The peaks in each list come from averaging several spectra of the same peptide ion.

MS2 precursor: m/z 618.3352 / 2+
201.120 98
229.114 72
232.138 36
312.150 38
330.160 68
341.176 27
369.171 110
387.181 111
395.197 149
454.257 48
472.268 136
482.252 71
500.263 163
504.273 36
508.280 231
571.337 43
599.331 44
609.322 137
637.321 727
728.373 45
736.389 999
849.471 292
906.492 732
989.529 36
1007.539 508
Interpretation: N[Deamidated]LTGLVELYGR
Confidence: 0.99
Modifications: deamidation on N1; Chemical formula: C55H90N14O18; Calculated monoisotopic mass: 1234.6558 Da; Explained intensity: 98%
Assigned peaks:
- 232.138: y2 +GR
- 395.197: y3 +Y
- 508.280: y4 +L
- 637.321: y5 +E
- 736.389: y6 +V
- 849.471: y7 +L
- 906.492: y8 +G
- 1007.539: y9 +T
- 504.273: y9++
- 229.114: b2 +N[Deamidated]L
- 330.160: b3 +T
- 387.181: b4 +G
- 500.263: b5 +L
- 599.331: b6 +V
- 728.373: b7 +E
- 989.529: y9-H2O
- 312.150: b3-H2O
- 369.171: b4-H2O
- 482.252: b5-H2O
- 201.120: a2
- 472.268: a5
- 571.337: a6
- 609.322: precursor-H2O++

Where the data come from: The sample material stems from Zea mays. MS/MS fragmentation: CID.